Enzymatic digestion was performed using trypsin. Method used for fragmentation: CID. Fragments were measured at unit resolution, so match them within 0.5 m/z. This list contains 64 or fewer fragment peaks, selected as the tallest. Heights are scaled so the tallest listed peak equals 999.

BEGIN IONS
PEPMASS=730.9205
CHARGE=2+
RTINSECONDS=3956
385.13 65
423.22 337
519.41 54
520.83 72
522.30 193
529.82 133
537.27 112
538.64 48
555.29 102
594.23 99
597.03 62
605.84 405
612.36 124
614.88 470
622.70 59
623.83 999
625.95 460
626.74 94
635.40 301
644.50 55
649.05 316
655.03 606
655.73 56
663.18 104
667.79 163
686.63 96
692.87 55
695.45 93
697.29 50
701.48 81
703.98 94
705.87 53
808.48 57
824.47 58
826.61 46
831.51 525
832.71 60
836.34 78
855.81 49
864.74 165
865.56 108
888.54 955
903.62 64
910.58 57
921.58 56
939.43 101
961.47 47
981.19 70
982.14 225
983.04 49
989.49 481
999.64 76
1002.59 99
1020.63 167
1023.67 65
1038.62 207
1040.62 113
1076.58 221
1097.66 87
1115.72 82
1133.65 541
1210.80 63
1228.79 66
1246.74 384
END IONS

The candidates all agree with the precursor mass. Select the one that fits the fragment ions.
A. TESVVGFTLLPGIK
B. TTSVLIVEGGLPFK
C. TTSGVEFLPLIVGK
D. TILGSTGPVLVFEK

Answer: D
Series b and y, matched ions: 1 for A, 2 for B, 2 for C and 15 for D.

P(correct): 99%
Fragment ions: {"423.22": "y3", "522.30": "y4", "635.40": "y5", "831.51": "y7", "888.54": "y8", "989.49": "y9", "1076.58": "y10", "1133.65": "y11", "1246.74": "y12", "623.83": "y12^2", "385.13": "b4", "826.61": "b9", "939.43": "b10", "1038.62": "b11", "529.82": "y10-18^2", "1115.72": "y11-18", "1228.79": "y12-18", "555.29": "b6-18", "612.36": "b7-18", "808.48": "b9-18", "921.58": "b10-18", "1020.63": "b11-18"}